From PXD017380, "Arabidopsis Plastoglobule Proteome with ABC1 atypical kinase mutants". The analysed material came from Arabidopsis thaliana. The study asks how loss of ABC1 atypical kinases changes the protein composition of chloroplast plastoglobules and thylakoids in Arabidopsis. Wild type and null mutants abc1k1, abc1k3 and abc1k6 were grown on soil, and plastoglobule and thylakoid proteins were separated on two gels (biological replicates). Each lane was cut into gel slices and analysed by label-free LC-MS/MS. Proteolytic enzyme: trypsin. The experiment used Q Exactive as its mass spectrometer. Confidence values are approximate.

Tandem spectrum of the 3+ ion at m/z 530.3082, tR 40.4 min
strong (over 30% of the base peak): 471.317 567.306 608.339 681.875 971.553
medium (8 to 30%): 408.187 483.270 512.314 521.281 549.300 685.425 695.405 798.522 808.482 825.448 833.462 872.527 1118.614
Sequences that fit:
#1 ILFPFYLKPWHK (confident, 99%)
PTMs: none
Formula: C84H117N17O14
Error: +3.9 ppm
Bond coverage: 7 of 11
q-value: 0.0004
Source protein: Protein TIC 214 (TIC214, P56785)
Neutral mass: 1587.903 Da
Residues the ladder does not order: P9-K12
Ion assignments: int(PFYL) at 521.28, y4 at 567.31, y9^2+ at 608.34, y10^2+ at 681.88, y5 at 695.41, y6 at 808.48, y7 at 971.55, y8 at 1118.61